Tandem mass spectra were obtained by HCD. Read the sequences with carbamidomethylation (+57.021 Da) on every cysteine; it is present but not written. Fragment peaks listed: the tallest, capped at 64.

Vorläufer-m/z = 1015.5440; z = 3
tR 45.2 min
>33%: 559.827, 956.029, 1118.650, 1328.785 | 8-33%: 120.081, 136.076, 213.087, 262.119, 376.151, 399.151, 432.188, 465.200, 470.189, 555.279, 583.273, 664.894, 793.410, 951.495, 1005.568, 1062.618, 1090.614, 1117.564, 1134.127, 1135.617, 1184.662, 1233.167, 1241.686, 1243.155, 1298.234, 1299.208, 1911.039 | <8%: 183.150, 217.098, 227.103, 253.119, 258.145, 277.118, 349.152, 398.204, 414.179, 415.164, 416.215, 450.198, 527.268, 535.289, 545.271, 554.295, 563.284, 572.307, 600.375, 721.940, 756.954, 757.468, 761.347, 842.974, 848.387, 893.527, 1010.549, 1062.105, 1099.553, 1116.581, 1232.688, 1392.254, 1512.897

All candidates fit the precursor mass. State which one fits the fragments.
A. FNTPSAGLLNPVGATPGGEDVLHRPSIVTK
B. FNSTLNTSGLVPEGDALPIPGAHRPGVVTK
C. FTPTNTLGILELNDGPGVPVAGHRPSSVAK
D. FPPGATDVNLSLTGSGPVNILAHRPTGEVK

FNSTLNTSGLVPEGDALPIPGAHRPGVVTK, option B.

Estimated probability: 99%
Peak assignments: immonium F (120.081), int PE (227.103), int SGL (258.145), b2 (262.119), b3 (349.152), int PEGD (399.151), int NSTL (416.215), b4-18 (432.188), b4 (450.198), int PEGDA (470.189), a5 (535.289), b5-18 (545.271), y11^2+ (559.827), b5 (563.284), int PEGDAL (583.273), y6 (600.375), y13^2+ (664.894), y15^2+ (756.954), b7-17 (761.347), y17^2+ (842.974), b8-17 (848.387), y8 (893.527), y19^2+ (956.029), y20^2+ (1005.568), y21^2+ (1062.105), y22^2+ (1090.614), b11-18 (1116.581), b11-17 (1117.564), y11 (1118.650), y23^2+ (1134.127), y24^2+ (1184.662), y25-18^2+ (1232.688), y25-17^2+ (1233.167), y25^2+ (1241.686), y26^2+ (1298.234), y13 (1328.785), y28^2+ (1392.254), y15 (1512.897), y19 (1911.039)